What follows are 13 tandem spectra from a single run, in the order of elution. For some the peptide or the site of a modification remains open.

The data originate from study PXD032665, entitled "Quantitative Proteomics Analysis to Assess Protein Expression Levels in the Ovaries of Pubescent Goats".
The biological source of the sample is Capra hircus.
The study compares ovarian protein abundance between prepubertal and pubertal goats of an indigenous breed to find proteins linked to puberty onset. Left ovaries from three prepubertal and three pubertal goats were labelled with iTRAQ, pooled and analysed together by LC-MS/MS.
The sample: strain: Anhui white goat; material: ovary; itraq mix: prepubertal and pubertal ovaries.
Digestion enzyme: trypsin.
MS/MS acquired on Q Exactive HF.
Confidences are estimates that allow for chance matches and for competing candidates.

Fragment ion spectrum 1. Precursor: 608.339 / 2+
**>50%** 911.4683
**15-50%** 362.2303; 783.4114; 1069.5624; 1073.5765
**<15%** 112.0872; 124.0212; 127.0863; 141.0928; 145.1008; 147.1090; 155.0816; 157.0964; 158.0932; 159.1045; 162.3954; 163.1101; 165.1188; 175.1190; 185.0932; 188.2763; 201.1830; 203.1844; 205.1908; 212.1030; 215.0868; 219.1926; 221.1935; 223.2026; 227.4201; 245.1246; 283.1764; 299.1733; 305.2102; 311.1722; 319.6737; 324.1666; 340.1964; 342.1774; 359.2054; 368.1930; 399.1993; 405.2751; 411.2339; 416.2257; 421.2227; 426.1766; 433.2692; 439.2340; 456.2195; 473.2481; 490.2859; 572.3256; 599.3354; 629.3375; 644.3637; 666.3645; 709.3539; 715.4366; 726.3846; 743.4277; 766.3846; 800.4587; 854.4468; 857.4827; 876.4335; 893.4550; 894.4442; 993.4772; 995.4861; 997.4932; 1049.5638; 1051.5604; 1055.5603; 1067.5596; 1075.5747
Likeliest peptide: [+304.2054]-GAGPGVGGPSR 0.99
Marked peaks:
362.2303	b1
783.4114	y9
175.1190	y1
854.4468	y10
726.3846	y8
473.2481	y5
342.1774	y3-NH3
433.2692	b2
490.2859	b3
644.3637	b5
405.2751	a2
456.2195	y5-NH3
399.1993	y4-NH3
766.3846	y9-NH3
416.2257	y4
743.4277	b6
359.2054	y3
112.0872	imm(R-NH3)
857.4827	b8
715.4366	a6
629.3375	y7
709.3539	y8-NH3
800.4587	b7
311.1722	internal GPGV
158.0932	y1-NH3
599.3354	precursor-H2O(2+)
212.1030	internal GPG
245.1246	y2-NH3
572.3256	y6
305.2102	cleaved tag
368.1930	internal PGVGG

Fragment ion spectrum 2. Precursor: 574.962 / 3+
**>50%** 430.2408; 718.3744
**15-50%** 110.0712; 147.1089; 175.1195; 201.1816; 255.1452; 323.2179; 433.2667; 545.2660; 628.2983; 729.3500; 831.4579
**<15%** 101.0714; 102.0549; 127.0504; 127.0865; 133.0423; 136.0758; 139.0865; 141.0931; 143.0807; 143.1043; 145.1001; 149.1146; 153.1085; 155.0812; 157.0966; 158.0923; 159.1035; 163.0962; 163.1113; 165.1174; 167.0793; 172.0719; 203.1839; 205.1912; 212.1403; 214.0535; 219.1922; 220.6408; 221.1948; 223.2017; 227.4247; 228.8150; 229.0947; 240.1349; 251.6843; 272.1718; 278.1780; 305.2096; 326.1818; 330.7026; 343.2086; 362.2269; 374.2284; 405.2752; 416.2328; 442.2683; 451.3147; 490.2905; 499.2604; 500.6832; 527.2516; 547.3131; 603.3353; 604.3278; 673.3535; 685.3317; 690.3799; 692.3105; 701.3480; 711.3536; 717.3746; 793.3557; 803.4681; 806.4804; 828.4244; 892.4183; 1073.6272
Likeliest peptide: [+304.2054]-QGGGNLVTM[+15.9949]N[+0.9840]SAPR 0.99
Marked peaks:
718.3744	b5
430.2408	y4
433.2667	b1
545.2660	y5
255.1452	y2-NH3
729.3500	y7-CH4SO
831.4579	b6
175.1195	y1
604.3278	b4
803.4681	a6
272.1718	y2
793.3557	y7
690.3799	a5
828.4244	y8-CH4SO
547.3131	b3
305.2096	cleaved tag
172.0719	internal GN
692.3105	y6
343.2086	y3
490.2905	b2
158.0923	y1-NH3
326.1818	y3-NH3
229.0947	internal GGN
101.0714	imm(Q)
701.3480	b5-NH3
892.4183	y8
405.2752	a1
527.2516	y5-H2O

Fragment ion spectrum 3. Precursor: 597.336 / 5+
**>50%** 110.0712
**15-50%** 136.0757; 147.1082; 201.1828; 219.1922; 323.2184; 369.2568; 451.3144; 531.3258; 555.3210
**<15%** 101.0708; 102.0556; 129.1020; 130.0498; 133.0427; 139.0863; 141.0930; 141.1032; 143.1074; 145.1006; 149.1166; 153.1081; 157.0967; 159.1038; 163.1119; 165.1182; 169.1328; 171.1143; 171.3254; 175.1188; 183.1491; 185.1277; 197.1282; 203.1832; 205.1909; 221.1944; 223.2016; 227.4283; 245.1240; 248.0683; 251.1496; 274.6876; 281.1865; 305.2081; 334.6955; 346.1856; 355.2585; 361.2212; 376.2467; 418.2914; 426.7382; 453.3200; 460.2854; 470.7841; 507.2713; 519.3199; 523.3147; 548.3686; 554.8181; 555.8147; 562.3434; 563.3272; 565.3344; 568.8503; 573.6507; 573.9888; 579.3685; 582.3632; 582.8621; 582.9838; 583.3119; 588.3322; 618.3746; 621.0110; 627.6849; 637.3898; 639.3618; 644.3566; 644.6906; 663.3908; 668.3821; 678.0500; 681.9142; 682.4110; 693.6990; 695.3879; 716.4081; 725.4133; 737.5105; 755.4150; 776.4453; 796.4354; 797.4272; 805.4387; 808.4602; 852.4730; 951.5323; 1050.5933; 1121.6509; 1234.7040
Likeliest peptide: [+304.2054]-K[+304.2054]PVTEAQSC[+57.0215]HLAVVPSHAVVSR picked at isotope +2 0.98
Marked peaks:
110.0712	imm(H)
369.2568	b1(2+)
531.3258	y5
175.1188	y1
852.4730	y8
101.0708	imm(Q)
644.6906	b12(3+) iso1
460.2854	y4
644.3566	b12(3+)
805.4387	b9(2+)
668.3821	y6
334.6955	y6(2+)
1121.6509	y11
426.7382	y8(2+)
361.2212	y3
682.4110	b7(2+) iso1
755.4150	y7
133.0427	imm(C(cam))
582.9838	b10(3+)
245.1240	y2-NH3
951.5323	y9
737.5105	b1
582.8621	b5(2+) iso1
582.3632	b5(2+)
681.9142	b7(2+)
796.4354	b9-H2O(2+)
102.0556	imm(E)
1234.7040	y12
1050.5933	y10

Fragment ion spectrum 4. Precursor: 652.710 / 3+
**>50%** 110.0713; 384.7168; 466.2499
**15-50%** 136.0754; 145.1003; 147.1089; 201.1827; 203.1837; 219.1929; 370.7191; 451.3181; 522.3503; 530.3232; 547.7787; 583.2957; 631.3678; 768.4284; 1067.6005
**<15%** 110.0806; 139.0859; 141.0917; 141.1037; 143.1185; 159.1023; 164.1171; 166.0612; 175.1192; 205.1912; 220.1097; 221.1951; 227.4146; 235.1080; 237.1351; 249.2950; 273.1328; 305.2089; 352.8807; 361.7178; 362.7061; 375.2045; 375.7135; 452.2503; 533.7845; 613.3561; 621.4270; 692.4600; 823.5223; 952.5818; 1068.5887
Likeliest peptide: [+304.2054]-PQTHYYAVAVAK[+304.2054] 0.99
Marked peaks:
110.0713	imm(H)
384.7168	b4(2+)
466.2499	b5(2+)
136.0754	imm(Y)
547.7787	b6(2+)
631.3678	b3
583.2957	b7(2+)
768.4284	b4
451.3181	y1
522.3503	y2
530.3232	b2
613.3561	b3-H2O
375.7135	b4-H2O(2+)
692.4600	y4
621.4270	y3
235.1080	internal YA

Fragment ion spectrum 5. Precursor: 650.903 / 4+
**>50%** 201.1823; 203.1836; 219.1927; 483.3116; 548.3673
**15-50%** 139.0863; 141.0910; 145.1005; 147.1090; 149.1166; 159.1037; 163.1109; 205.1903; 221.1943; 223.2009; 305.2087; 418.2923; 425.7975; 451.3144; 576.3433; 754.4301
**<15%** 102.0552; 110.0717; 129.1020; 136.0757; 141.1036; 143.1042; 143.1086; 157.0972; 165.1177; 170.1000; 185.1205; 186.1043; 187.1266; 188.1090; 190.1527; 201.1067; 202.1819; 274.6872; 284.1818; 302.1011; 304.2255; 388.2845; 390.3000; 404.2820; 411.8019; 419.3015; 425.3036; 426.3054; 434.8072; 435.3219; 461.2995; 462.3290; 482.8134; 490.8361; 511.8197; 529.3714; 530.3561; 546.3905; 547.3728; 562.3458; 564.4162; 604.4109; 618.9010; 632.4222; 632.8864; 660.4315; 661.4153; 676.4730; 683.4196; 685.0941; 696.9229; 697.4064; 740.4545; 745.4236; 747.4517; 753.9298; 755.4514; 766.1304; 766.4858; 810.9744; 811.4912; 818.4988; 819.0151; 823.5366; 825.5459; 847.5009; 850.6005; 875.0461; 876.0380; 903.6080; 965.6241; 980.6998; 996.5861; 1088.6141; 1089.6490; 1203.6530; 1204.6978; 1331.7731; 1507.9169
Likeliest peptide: [+304.2054]-LK[+304.2054]N[+0.9840]GELENIK[+304.2054]PK[+304.2054] 0.99
Marked peaks:
548.3673	y2
483.3116	b3(2+)
754.4301	b8(2+)
418.2923	b1
305.2087	cleaved tag
451.3144	y1
425.7975	b2(2+)
576.3433	b5(2+)
697.4064	b7(2+)
818.4988	y9(2+)
530.3561	y2-H2O
632.8864	b6(2+)
547.3728	y4(2+)
965.6241	b3
745.4236	b8-H2O(2+)
810.9744	b9(2+)
274.6872	y2(2+)
850.6005	b2
511.8197	b4(2+)
490.8361	y3(2+)
390.3000	a1
685.0941	b10(3+)
102.0552	imm(E)
604.4109	y5(2+)
660.4315	internal NIK[+304.2054]

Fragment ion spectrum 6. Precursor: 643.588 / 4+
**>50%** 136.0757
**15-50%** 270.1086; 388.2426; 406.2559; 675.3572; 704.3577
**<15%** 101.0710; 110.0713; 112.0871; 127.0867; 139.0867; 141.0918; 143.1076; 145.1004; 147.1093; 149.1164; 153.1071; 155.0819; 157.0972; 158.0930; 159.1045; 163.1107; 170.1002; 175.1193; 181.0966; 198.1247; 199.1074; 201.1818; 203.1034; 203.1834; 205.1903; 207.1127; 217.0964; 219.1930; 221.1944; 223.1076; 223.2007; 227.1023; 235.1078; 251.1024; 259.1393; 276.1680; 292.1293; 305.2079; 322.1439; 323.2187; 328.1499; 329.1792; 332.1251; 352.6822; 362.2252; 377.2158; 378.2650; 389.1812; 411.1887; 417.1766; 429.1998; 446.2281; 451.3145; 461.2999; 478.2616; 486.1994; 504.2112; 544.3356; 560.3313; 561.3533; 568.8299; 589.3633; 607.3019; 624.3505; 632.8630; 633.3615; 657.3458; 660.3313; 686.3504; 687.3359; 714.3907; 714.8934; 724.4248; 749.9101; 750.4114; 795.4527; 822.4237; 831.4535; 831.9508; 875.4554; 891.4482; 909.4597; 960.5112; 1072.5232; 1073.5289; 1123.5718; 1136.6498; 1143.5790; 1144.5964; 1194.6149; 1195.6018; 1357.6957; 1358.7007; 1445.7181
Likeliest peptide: [+304.2054]-TPGDFSYAYQK[+304.2054]PETTTR picked at isotope +1 0.99
Marked peaks:
136.0757	imm(Y)
704.3577	y6
406.2559	b1
675.3572	b4
270.1086	internal PGD
891.4482	b6-H2O
478.2616	y4
175.1193	y1
207.1127	internal FS-CO
714.8934	y9(2+) iso1
750.4114	y10(2+) iso1
909.4597	b6
568.8299	y7(2+)
235.1078	internal FS
223.1076	internal SY-CO
714.3907	y9(2+)
822.4237	b5
749.9101	y10(2+)
227.1023	internal PE
101.0710	imm(Q)
251.1024	internal SY
607.3019	y5
687.3359	y6-NH3
624.3505	y8-NH3(2+)
155.0819	internal PG
657.3458	b4-H2O
292.1293	internal YQ
217.0964	internal FS-H2O
831.9508	y11(2+) iso1
199.1074	internal PE-CO
633.3615	y8(2+) iso1
352.6822	y6(2+)
560.3313	b3
377.2158	y3
632.8630	y8(2+)
417.1766	internal PGDF
259.1393	y2-NH3
328.1499	internal PET
686.3504	y6-H2O
276.1680	y2
158.0930	y1-NH3
1136.6498	y7
504.2112	internal PGDFS
378.2650	a1
127.0867	internal PG-CO
112.0871	imm(R-NH3)
429.1998	internal PETT
831.4535	y11(2+)
1073.5289	b7 iso1
724.4248	internal YQK[+304.2054]
1143.5790	b8
1072.5232	b7
203.1034	internal TT

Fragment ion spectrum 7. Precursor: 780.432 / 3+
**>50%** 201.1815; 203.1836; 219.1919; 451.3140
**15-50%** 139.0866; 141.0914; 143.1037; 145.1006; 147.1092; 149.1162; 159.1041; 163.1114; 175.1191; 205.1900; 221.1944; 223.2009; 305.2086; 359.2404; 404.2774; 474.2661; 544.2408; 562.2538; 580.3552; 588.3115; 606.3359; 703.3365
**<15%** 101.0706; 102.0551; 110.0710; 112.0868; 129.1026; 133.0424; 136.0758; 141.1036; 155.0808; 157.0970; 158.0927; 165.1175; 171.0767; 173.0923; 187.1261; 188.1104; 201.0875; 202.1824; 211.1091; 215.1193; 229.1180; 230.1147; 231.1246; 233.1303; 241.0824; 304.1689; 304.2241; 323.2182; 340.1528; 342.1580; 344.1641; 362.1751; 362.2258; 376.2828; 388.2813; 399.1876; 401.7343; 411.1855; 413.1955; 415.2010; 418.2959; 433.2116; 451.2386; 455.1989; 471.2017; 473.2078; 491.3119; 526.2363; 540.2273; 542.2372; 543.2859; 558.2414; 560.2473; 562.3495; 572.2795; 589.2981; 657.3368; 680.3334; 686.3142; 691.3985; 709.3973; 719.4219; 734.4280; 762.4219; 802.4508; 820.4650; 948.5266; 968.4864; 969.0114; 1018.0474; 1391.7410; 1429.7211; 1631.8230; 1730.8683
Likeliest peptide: [+304.2054]-VSDLTQAANK[+304.2054]N[+0.9840]NDALR 0.65; or [+304.2054]-VSDLTQAANK[+304.2054]NN[+0.9840]DALR 0.35
Same sequence; the site is what is uncertain.
Marked peaks, assuming the first:
606.3359	b3
359.2404	y3
175.1191	y1
474.2661	y4
404.2774	b1
588.3115	y5
703.3365	y6
719.4219	b4
101.0706	imm(Q)
802.4508	b5-H2O
376.2828	a1
948.5266	b6
1018.0474	b14-NH3(2+)
820.4650	b5
158.0927	y1-NH3
491.3119	b2
968.4864	y15(2+)
112.0868	imm(R-NH3)
686.3142	y6-NH3
1391.7410	y10

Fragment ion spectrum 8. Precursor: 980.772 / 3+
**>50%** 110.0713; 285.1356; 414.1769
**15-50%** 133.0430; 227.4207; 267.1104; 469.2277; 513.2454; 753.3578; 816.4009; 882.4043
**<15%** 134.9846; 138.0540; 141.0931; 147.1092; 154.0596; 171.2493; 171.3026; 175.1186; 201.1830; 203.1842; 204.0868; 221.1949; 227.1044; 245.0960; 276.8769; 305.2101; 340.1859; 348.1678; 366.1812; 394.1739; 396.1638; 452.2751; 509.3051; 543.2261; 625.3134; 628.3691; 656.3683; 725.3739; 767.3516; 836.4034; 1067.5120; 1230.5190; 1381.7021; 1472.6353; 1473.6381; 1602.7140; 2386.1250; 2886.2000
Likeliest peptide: [+304.2054]-FGFC[+57.0215]PM[+15.9949]AAHEEIC[+57.0215]TTNEGVMYR 0.65; or [+304.2054]-FGFC[+57.0215]P[+15.9949]MAAHEEIC[+57.0215]TTNEGVMYR 0.25
Same sequence; the site is what is uncertain.
Marked peaks, assuming the first:
110.0713	imm(H)
816.4009	b4
469.2277	y3
133.0430	imm(C(cam))
452.2751	b1
175.1186	y1
1473.6381	y12 iso1
628.3691	a3
656.3683	b3
1230.5190	y10
625.3134	y5
305.2101	cleaved tag
1472.6353	y12
509.3051	b2

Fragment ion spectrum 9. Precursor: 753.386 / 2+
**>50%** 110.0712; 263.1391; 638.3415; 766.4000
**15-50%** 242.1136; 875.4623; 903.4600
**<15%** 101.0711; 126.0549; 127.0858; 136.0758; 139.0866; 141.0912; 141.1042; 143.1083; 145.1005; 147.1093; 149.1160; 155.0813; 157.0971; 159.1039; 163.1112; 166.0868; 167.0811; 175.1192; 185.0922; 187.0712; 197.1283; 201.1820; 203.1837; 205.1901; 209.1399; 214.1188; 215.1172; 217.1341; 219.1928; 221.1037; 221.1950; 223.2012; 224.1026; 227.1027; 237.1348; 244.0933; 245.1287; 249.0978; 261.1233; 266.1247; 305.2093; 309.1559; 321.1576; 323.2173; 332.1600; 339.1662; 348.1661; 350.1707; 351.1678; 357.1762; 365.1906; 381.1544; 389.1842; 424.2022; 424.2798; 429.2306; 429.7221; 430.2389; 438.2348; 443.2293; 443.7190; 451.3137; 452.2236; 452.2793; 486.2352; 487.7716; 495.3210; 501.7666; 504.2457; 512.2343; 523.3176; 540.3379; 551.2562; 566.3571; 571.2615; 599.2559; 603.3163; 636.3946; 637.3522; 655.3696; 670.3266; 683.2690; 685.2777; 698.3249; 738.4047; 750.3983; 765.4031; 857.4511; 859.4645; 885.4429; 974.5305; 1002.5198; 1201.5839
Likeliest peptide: [+304.2054]-FADQHVPGSPF 0.99
Marked peaks:
263.1391	y2
110.0712	imm(H)
766.4000	b4
638.3415	b3
903.4600	b5
875.4623	a5
242.1136	internal PGS
452.2793	b1
155.0813	internal PG
738.4047	a4
185.0922	internal SP
523.3176	b2
504.2457	y5
350.1707	y3
157.0971	internal SP-CO
424.2798	a1
332.1600	y3-H2O
305.2093	cleaved tag
224.1026	internal PGS-H2O
974.5305	a6
1002.5198	b6
166.0868	y1
101.0711	imm(Q)
339.1662	internal PGSP
486.2352	y5-H2O
266.1247	internal QH
167.0811	internal SP-H2O
443.2293	b5-H2O(2+)
237.1348	internal HV
365.1906	internal QHV
209.1399	internal HV-CO
501.7666	b6(2+)
495.3210	a2
885.4429	b5-H2O
127.0858	internal PG-CO
187.0712	internal AD
443.7190	b5-NH3(2+)
244.0933	internal DQ
389.1842	y4-H2O
197.1283	internal VP
245.1287	y2-H2O
603.3163	y6

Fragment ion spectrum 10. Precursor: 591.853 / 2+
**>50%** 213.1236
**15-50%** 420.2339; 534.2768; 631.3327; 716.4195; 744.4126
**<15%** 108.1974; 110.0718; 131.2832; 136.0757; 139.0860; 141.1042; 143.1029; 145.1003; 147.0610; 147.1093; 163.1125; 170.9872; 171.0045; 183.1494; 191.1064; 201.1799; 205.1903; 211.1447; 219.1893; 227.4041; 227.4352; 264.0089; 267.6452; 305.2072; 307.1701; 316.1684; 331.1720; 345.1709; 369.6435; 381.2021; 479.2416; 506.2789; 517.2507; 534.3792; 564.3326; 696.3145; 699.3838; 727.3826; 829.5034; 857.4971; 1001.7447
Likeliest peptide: [+304.2054]-N[+0.9840]NPLILPP 0.95
Marked peaks:
213.1236	y2
534.2768	b2
744.4126	b4
420.2339	b1
631.3327	b3
716.4195	a4
857.4971	b5
829.5034	a5
517.2507	b2-NH3
506.2789	a2
727.3826	b4-NH3

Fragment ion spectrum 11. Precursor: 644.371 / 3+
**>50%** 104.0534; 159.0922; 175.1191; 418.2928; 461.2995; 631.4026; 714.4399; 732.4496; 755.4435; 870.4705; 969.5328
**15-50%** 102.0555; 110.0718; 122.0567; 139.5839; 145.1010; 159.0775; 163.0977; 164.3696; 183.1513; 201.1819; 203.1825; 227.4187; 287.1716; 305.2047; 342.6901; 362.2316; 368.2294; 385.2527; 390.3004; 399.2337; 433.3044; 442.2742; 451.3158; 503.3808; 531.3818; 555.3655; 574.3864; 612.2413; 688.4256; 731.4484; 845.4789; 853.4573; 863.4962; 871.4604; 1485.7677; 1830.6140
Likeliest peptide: [+304.2054]-GVIGTMVVN[+0.9840]AEGIPIR 0.90
Marked peaks:
714.4399	b5-H2O
175.1191	y1
461.2995	b2
870.4705	y8
104.0534	imm(M)
755.4435	y7
631.4026	b4
732.4496	b5
969.5328	y9
574.3864	b3
555.3655	y5
863.4962	b6
368.2294	y3-NH3
362.2316	b1
385.2527	y3
433.3044	a2
159.0775	internal GT
853.4573	y8-NH3
102.0555	imm(E)
845.4789	b6-H2O

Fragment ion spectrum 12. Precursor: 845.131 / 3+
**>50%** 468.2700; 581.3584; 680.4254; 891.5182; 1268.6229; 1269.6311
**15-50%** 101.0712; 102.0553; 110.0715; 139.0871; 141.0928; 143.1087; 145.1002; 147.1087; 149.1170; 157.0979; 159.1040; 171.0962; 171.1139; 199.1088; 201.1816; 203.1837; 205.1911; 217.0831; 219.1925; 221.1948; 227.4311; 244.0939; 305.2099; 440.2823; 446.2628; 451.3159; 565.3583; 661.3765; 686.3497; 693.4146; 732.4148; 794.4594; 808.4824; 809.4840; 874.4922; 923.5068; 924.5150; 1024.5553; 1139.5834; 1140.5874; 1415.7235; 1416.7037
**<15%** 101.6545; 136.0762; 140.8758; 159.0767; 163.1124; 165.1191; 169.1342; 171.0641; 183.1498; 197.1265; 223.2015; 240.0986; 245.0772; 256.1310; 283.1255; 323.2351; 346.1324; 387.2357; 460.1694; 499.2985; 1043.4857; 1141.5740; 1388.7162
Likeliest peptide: [+304.2054]-YLVQDTDEFILPTGANK[+304.2054] picked at isotope +1 0.99
Marked peaks:
468.2700	b1
891.5182	y6
581.3584	b2
1269.6311	b8 iso1
680.4254	b3
1268.6229	b8
451.3159	y1
693.4146	y4
1140.5874	b7 iso1
1139.5834	b7
809.4840	b4 iso1
102.0553	imm(E)
924.5150	b5 iso1
794.4594	y5
923.5068	b5
565.3583	y2
305.2099	cleaved tag
808.4824	b4
101.0712	imm(Q)
446.2628	y6(2+)
1024.5553	b6
440.2823	a1
874.4922	y6-NH3
136.0762	imm(Y)

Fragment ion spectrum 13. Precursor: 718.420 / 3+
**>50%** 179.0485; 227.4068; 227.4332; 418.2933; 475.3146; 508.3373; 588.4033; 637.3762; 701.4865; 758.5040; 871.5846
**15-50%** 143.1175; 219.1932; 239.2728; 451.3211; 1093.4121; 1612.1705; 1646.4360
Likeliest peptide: [+304.2054]-LGLLGLSN[+0.9840]C[+57.0215]LAVEGK[+304.2054] 0.65; or [+304.2054]-LGLLGLSNC[+57.0215]LAVEGK[+304.2054] picked at isotope +1 0.25
Either deamidation, or the instrument picked a heavier isotope.
Marked peaks, assuming the first:
758.5040	b5
508.3373	y2
637.3762	y3
475.3146	b2
588.4033	b3
871.5846	b6
418.2933	b1
701.4865	b4
451.3211	y1